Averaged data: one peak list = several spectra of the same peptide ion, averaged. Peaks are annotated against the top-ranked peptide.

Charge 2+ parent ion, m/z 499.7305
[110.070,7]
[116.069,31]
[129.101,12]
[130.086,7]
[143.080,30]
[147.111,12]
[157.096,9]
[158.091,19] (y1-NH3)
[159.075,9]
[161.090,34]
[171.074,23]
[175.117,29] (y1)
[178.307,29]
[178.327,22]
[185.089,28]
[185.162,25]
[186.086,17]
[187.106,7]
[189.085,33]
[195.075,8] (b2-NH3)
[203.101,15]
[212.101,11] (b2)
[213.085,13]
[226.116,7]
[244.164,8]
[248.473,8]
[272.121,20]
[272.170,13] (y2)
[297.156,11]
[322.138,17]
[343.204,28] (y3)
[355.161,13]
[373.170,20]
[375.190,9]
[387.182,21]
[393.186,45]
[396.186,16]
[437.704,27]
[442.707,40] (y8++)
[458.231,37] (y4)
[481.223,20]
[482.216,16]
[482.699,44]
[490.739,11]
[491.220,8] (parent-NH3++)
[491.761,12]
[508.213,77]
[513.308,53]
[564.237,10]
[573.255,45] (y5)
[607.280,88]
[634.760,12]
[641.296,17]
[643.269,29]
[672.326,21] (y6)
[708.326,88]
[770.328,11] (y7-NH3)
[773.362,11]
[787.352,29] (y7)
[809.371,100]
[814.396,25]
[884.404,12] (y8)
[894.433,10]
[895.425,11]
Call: NPDVDDAPR 99%
Mods: none
Calculated monoisotopic mass: 997.4465 Da
Explained intensity: 20%
Bonds covered: 8 of 8
Protein's organism: Escherichia coli
Order not fixed by the main ion series: none

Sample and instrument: Sampled organism(s): Escherichia coli. The fragments were produced by HCD.